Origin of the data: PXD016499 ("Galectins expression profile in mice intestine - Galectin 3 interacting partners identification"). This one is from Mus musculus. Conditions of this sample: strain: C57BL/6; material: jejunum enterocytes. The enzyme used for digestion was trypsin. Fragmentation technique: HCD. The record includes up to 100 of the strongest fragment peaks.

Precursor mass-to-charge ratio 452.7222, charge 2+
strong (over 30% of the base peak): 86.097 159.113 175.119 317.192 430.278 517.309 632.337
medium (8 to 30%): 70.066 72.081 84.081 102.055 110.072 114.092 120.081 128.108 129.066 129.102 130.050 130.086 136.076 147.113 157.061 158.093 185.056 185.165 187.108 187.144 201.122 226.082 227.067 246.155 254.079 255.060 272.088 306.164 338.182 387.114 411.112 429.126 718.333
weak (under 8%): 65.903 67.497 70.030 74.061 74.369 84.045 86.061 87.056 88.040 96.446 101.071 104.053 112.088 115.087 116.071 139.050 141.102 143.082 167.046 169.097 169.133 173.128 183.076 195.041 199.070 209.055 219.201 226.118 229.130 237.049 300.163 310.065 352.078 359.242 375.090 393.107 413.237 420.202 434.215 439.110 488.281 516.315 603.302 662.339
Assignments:
175.119  y1 +R
359.242  y3 +AL
488.281  y4 +E
603.302  y5 +D
718.333  y6 +D
187.108  b2 +SV
158.093  y1-NH3
169.097  b2-H2O
159.113  a2
72.081  imm V
84.045  imm E-H2O
86.097  imm L/I
88.040  imm D
102.055  imm E
112.088  imm R-NH3
Peptide: SVDDEALR
Estimated confidence: probable
Formula: C36H61N11O16 | Theoretical neutral mass: 903.4298 Da | Explained intensity: 31% | Order taken from the database: S1-V2, A6-L7